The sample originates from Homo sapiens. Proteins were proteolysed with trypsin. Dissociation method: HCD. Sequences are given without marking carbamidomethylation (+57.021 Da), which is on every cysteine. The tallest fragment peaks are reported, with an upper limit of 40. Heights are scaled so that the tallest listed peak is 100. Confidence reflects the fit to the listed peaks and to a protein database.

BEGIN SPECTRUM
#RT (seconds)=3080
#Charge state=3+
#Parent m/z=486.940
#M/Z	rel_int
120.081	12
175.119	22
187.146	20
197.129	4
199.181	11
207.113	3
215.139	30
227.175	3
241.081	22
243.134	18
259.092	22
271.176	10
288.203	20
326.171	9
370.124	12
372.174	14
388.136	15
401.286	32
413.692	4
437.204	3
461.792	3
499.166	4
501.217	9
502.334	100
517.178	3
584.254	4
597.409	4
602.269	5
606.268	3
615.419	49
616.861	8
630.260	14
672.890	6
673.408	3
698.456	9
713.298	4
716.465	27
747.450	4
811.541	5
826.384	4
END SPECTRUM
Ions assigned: {"y1 +R": 175.119, "y2 +L": 288.203, "y3 +I": 401.286, "y4 +T": 502.334, "y5 +L": 615.419, "y6 +T": 716.465, "b2 +IE": 243.134, "b3 +E": 372.174, "b4 +E": 501.217, "b5 +E": 630.260, "y2-17": 271.176, "y5-18": 597.409, "y6-18": 698.456, "y7-18": 811.541, "b7-18": 826.384, "a2": 215.139, "a5": 602.269, "int. IL-28": 199.181, "int. IL": 227.175, "int. EE-18": 241.081, "int. EE": 259.092, "int. EEE-18": 370.124, "int. EEE": 388.136, "int. EEEE": 517.178}
Hits:
- IEEEELTLTILR [99%]
Modifications: none; Chemical formula: C64H111N15O23; Matched intensity: 83%; Source protein: Protein scribble homolog (SCRIB, Q14160); Species: Homo sapiens; Residues whose order the peaks leave open: I1-E2